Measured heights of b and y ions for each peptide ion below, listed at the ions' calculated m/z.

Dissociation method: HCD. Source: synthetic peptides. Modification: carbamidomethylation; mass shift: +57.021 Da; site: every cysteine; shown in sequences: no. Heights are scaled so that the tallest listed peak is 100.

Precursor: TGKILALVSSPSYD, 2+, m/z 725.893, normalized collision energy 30
{134.045, 2} y1
{287.171, 8} b3
{297.108, 33} y2
{384.140, 5} y3
{398.768, 2} b8++
{400.255, 16} b4
{481.193, 100} y4
{513.340, 16} b5
{568.225, 15} y5
{584.377, 22} b6
{655.257, 7} y6
{697.461, 32} b7
{754.325, 7} y7
{796.529, 27} b8
{867.409, 3} y8
{883.561, 6} b9
{938.447, 2} y9
{970.593, 12} b10
{1154.678, 7} b12

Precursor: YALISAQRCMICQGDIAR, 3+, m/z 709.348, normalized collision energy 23
{175.119, 2} y1
{235.108, 32} b2
{348.192, 31} b3
{410.193, 7} y7++
{461.276, 9} b4
{531.289, 10} y5
{532.271, 7} b9++
{548.308, 3} b5
{597.792, 6} b10++
{654.334, 4} b11++
{659.347, 7} y6
{690.321, 6} y11++
{754.350, 10} y12++
{789.869, 17} y13++
{798.378, 1} b13++
{819.378, 19} y7
{833.385, 100} y14++
{884.402, 1} b15++
{889.927, 50} y15++
{932.462, 7} y8
{946.469, 40} y16++
{981.987, 7} y17++
{1194.576, 2} b10

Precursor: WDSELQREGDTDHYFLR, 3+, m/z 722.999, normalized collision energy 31
{175.119, 19} y1
{288.203, 3} y2
{302.114, 14} b2
{368.200, 19} y5++
{389.146, 3} b3
{425.714, 5} y6++
{435.271, 16} y3
{476.238, 14} y7++
{562.262, 3} y9++
{598.335, 28} y4
{704.834, 11} y11++
{716.802, 2} b12++
{735.394, 44} y5
{768.863, 16} y12++
{785.332, 6} b13++
{825.405, 30} y13++
{850.421, 6} y6
{889.926, 17} y14++
{915.432, 14} b7
{933.442, 100} y15++
{951.468, 17} y7
{990.956, 89} y16++
{1044.474, 3} b8
{1123.517, 3} y9
{1216.523, 6} b10
{1252.559, 3} y10
{1432.598, 3} b12

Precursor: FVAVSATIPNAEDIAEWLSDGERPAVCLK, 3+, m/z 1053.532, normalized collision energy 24
{247.144, 10} b2
{318.181, 24} b3
{417.250, 8} b4
{504.282, 3} b5
{575.319, 4} b6
{676.366, 4} b7
{789.451, 4} b8
{1029.551, 5} y9
{1185.573, 100} y21++
{1231.610, 1} y11
{1242.115, 12} y22++
{1292.639, 18} y23++
{1328.158, 9} y24++
{1371.674, 26} y25++
{1421.208, 4} y26++
{1456.727, 4} y27++

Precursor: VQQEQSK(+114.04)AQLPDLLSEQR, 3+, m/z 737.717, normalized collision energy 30
{175.119, 3} y1
{228.134, 21} b2
{303.178, 7} y2
{356.193, 6} b3
{432.220, 3} y3
{479.254, 23} y8++
{485.235, 4} b4
{507.254, 1} b8++
{519.252, 18} y4
{535.796, 3} y9++
{571.283, 3} b9++
{613.294, 4} b5
{627.826, 2} b10++
{632.336, 14} y5
{700.326, 3} b6
{745.420, 18} y6
{799.928, 2} y13++
{860.447, 11} y7
{942.464, 2} b7
{957.500, 100} y8
{992.508, 2} y16++
{1013.501, 3} b8
{1070.584, 12} y9
{1141.560, 3} b9
{1198.643, 3} y10
{1254.644, 3} b10
{1269.680, 5} y11

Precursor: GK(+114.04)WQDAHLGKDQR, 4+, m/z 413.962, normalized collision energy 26
{175.119, 5} y1
{209.606, 4} y3++
{285.159, 19} y7+++
{300.167, 20} b2
{302.164, 6} y5++
{303.178, 36} y2
{308.839, 52} y8+++
{347.181, 11} y9+++
{358.706, 19} y6++
{389.867, 20} y10+++
{418.204, 12} y3
{427.236, 29} y7++
{451.893, 96} y11+++
{462.754, 33} y8++
{486.246, 12} b3
{520.268, 100} y9++
{532.606, 19} y12+++
{546.299, 4} y4
{584.297, 70} y10++
{603.321, 33} y5
{614.305, 4} b4
{677.337, 45} y11++
{716.405, 13} y6
{729.331, 5} b5

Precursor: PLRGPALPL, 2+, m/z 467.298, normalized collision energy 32
{229.155, 100} y2
{296.682, 3} b6++
{353.224, 2} b7++
{367.245, 5} b3
{401.750, 2} b8++
{592.357, 21} b6
{705.441, 51} b7

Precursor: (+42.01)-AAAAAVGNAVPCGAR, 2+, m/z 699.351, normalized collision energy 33
{175.119, 9} y1
{185.092, 26} b2
{256.129, 58} b3
{303.178, 2} y3
{327.166, 100} b4
{398.203, 67} b5
{463.208, 2} y4
{497.272, 12} b6
{554.293, 4} b7
{560.261, 75} y5
{659.329, 15} y6
{730.366, 7} y7
{739.373, 20} b9
{844.409, 13} y8
{901.431, 66} y9
{1000.499, 24} y10
{1071.536, 16} y11
{1142.573, 4} y12